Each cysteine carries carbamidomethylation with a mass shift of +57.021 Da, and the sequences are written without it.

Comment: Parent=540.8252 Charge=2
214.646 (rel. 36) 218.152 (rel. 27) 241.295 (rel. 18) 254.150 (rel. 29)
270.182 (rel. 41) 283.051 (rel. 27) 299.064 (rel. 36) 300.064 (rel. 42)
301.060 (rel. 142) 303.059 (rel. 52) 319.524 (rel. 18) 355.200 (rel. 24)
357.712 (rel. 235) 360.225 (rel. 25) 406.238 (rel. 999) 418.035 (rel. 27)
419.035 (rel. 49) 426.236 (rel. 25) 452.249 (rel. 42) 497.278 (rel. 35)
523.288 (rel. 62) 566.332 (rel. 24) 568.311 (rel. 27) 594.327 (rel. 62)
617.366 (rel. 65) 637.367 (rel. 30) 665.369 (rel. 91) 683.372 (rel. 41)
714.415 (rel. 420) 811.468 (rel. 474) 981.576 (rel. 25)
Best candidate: VGLPPGK[Lactyl]AAAK
Assignment confidence: 75%
Ions assigned:
- 218.152: y2
- 270.182: b3
- 355.200: internal PGK[Lactyl]
- 357.712: y7^2
- 360.225: y4
- 406.238: y8^2
- 426.236: internal PGK[Lactyl]A
- 452.249: internal PPGK[Lactyl]
- 523.288: internal PPGK[Lactyl]A
- 568.311: internal PGK[Lactyl]AAA
- 594.327: internal PPGK[Lactyl]AA
- 617.366: y6
- 714.415: y7
- 811.468: y8
- 981.576: y10

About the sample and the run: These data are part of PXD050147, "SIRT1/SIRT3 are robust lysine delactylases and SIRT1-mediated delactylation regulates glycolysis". Species of origin: Homo sapiens. Recorded for this sample: strain: HepG2; material: cells; health: hepatoblastoma; genotype: wild type; extract: lysine lactylation peptide enrichment (pan anti-Kla). The peptides come from proteins digested with trypsin. Instrument used: Q Exactive HF. Fragmentation used: HCD.